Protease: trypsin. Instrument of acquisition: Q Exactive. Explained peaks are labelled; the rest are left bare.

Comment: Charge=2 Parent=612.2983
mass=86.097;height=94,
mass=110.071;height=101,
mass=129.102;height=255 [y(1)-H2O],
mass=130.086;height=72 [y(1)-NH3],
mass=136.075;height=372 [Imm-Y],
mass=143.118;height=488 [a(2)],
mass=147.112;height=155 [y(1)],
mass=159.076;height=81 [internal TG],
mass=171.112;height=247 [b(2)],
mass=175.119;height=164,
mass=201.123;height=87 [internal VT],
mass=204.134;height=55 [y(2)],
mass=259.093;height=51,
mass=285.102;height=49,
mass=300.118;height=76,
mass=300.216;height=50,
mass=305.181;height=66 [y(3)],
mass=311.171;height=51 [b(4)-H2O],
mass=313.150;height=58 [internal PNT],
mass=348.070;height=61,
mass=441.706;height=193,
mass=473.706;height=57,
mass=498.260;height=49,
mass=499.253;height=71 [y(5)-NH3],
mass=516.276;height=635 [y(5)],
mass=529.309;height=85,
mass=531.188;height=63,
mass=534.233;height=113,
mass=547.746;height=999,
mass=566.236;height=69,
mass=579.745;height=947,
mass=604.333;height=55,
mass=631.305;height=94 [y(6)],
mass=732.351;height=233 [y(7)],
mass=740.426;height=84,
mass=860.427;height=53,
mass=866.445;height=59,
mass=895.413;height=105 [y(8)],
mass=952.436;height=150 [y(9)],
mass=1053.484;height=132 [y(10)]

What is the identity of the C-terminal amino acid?
Lysine, i.e. K.

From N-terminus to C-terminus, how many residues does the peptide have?
12 residues.

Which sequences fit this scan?
AVTGYTDPNTGK
Estimated confidence: 99%